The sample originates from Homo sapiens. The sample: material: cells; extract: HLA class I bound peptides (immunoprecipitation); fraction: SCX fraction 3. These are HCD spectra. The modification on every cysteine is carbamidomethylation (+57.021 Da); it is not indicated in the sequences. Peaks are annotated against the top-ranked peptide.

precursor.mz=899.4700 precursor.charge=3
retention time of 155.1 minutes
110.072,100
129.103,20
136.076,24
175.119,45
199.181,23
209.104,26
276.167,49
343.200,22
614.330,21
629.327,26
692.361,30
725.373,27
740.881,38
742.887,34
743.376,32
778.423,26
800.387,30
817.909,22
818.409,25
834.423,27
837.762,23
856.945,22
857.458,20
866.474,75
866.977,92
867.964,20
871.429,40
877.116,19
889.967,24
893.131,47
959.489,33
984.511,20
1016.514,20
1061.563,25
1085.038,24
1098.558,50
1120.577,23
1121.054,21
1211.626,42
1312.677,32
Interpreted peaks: y1 175.119; y5 629.327; y6 743.376; y7 800.387; y8 871.429; y9 984.511; y10 1098.558; y11 1211.626; y12 1312.677; y13++ 725.373; y18++ 959.489; y19++ 1016.514; y20++ 1085.038; y21++ 1120.577; y24+++ 837.762; b4 343.200; b8 778.423; b14++ 692.361; b15++ 742.887; b9-H2O 857.458; parent-H2O+++ 893.131; int(AH) 209.104; imm(H) 110.072
Proposed sequence: LASALAHNPNSGLHTINLAGNPLEDR at M+1
Estimated probability: 90%
Modifications: none | Molecular formula: C115H187N37O38 | Calculated mass: 2694.3838 Da | Bonds covered: 16 of 25 | From protein: F-actin-uncapping protein LRRC16A (CARMIL1, Q5VZK9) | Observed mass: 2695.388 Da (M+1 peak)